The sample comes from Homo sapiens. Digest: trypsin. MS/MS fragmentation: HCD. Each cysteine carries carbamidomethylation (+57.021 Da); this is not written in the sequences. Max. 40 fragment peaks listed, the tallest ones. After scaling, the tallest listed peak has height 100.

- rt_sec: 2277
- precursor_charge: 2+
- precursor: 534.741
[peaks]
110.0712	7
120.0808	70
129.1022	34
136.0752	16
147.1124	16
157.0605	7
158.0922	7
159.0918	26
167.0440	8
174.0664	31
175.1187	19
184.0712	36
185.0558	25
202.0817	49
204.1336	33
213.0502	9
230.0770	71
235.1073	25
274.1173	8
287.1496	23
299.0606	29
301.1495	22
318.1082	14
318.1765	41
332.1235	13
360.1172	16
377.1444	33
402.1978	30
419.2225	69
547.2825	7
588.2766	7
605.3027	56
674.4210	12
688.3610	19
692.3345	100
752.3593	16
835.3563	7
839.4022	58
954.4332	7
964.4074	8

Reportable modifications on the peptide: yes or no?
No modifications to list.

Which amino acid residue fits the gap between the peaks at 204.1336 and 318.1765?
The gap amounts to 114.0429; the matching residue is asparagine (N) at residue mass 114.0429.

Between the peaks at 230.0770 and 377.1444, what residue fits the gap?
Gap 147.0674: phenylalanine (F), residue mass 147.0684.

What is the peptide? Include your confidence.
NDFSWTNGK
Reliability: very strong

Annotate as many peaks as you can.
[(120.0808, "Imm-F"), (129.1022, "y1-18"), (147.1124, "y1"), (159.0918, "Imm-W"), (202.0817, "a2"), (204.1336, "y2"), (213.0502, "b2-17"), (230.0770, "b2"), (235.1073, "int FS"), (274.1173, "int SW"), (301.1495, "y3-17"), (318.1765, "y3"), (360.1172, "b3-17"), (377.1444, "b3"), (402.1978, "y4-17"), (419.2225, "y4"), (588.2766, "y5-17"), (605.3027, "y5"), (692.3345, "y6"), (839.4022, "y7"), (954.4332, "y8")]

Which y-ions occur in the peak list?
y1, y2, y3, y4, y5, y6, y7 and y8.